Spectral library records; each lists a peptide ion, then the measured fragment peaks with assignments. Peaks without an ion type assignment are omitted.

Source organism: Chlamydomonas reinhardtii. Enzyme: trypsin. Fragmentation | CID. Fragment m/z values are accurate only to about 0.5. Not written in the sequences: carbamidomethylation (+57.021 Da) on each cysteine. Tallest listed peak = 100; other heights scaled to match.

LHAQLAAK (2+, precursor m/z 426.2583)
147.02:2 [y1]  223.10:5 [a2]  234.13:12 [b2-NH3]
251.06:37 [b2]  289.16:4 [y3]  322.11:5 [b3]
369.79:82 [y7++]  402.22:5 [y4]  417.06:33 [prec-H2O++]
530.29:9 [y5]  531.16:3 [y5 isotope]  601.29:100 [y6]
602.28:34 [y6 isotope]  634.33:8 [b6]  705.48:6 [b7]
706.39:2 [b7 isotope]
Confidence: confident, 99%

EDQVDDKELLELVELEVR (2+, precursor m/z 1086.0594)
355.17:14 [b3-H2O]  516.32:20 [y4]  645.42:50 [y5]
735.70:25 [y12++]  744.51:39 [y6]  745.54:16 [y6 isotope]
793.19:27 [y13++]  857.56:62 [y7]  858.60:35 [y7 isotope]
941.47:26 [b8-H2O]  959.50:20 [b8]  964.30:90 [y16++]
986.60:83 [y8]  987.58:43 [y8 isotope]  1021.71:25 [y17++]
1054.47:30 [b9-H2O]  1072.60:22 [b9]  1077.11:23 [prec-H2O++]
1099.77:65 [y9]  1100.84:30 [y9 isotope]  1185.64:24 [b10]
1194.76:26 [y10-H2O]  1212.82:100 [y10]  1213.80:51 [y10 isotope]
1314.68:20 [b11]  1341.84:89 [y11]  1342.82:55 [y11 isotope]
1409.76:16 [b12-H2O]  1427.68:15 [b12]  1469.88:57 [y12]
1470.84:38 [y12 isotope]  1508.81:15 [b13-H2O]  1526.84:16 [b13]
1584.91:29 [y13]  1585.92:31 [y13 isotope]  1699.93:34 [y14]
1700.98:27 [y14 isotope]
Confidence: confident, 99%

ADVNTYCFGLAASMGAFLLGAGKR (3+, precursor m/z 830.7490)
760.65:25 [y16++]  861.54:5 [y8]  862.47:3 [y8 isotope]
914.06:54 [y18++]  995.59:67 [y19++]  1046.38:92 [y20++]
1094.44:46 [b22++ or y21-H2O++]  1103.38:100 [y21++]  1207.66:3 [y12]
Confidence: confident, 99%

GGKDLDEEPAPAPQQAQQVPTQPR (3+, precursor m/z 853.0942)
598.31:74 [y5]  599.27:28 [y5 isotope]  689.49:57 [y12++]
697.40:22 [y6]  703.37:9 [b14++]  715.36:11 [b7]
773.60:58 [y14++]  825.45:24 [y7]  826.45:29 [b8-H2O]
827.42:19 [b8-H2O isotope]  834.42:25 [y23+++]  844.45:100 [b8]
845.36:11 [b8 isotope]  922.24:14 [y17++ or b18-H2O++]  953.59:15 [y8]
980.61:63 [b19++]  1012.41:32 [b10]  1013.46:16 [b10 isotope]
1024.57:12 [y9]  1143.79:19 [b22++]  1152.64:8 [y10]
1180.58:31 [b12]  1181.54:18 [b12 isotope]
Confidence: confident, 99%

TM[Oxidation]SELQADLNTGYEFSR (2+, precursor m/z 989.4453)
538.33:28 [y4]  601.44:23 [y10++]  688.39:14 [b6-H2O]
701.37:18 [y5]  757.46:15 [y13++]  758.36:49 [y6]
777.38:59 [b7]  859.49:59 [y7]  860.49:31 [y7 isotope]
892.36:26 [b8]  973.43:70 [y8]  974.47:33 [y8 isotope]
1005.54:19 [b9]  1086.57:48 [y9]  1087.51:23 [y9 isotope]
1101.60:14 [b10-H2O]  1201.62:100 [y10]  1202.62:44 [y10 isotope]
1220.58:20 [b11]  1272.61:100 [y11]  1273.61:52 [y11 isotope]
1277.50:33 [b12]  1278.37:13 [b12 isotope]  1400.68:57 [y12]
1401.69:30 [y12 isotope]  1513.78:27 [y13]  1729.78:22 [y15]
1730.69:14 [y15 isotope]
Confidence: confident, 99%

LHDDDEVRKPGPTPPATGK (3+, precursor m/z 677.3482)
251.16:7 [b2]  366.08:4 [b3]  570.24:7 [y6]
596.16:5 [b5]  639.84:48 [y18+++]  653.83:9 [y13++]
718.07:11 [y14++]  775.60:10 [y15++]  833.11:18 [y16++]
881.65:14 [y17-H2O++]  890.66:100 [y17++]  922.55:4 [y10]
Confidence: fairly confident, 95%